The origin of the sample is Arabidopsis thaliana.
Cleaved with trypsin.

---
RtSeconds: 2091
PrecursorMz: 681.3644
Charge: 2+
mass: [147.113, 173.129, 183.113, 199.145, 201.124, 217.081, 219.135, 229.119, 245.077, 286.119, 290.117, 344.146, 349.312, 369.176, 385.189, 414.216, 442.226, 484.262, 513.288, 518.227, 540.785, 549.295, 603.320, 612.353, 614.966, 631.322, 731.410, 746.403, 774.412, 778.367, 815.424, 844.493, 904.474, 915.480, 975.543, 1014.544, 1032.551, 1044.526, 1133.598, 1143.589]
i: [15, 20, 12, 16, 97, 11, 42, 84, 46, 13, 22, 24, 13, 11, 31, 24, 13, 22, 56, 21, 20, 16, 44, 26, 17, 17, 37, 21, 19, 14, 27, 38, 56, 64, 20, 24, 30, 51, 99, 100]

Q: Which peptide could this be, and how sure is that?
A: VETGMIKPGMVVT - very strong

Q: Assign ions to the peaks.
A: y2+ = 219.14, y6+ = 603.32, y7+ = 731.41, y8+ = 844.49, y9+ = 975.54, y10+ = 1032.55, y11+ = 1133.60, b2+ = 229.12, b5+ = 518.23, b6+ = 631.32, b10+ = 1044.53, b11+ = 1143.59, y10-H2O+ = 1014.54, b4-H2O+ = 369.18, a2+ = 201.12, VV internal = 199.15, TGM internal = 290.12, PGMV internal = 385.19, KPGM internal = 414.22, PGMVV internal = 484.26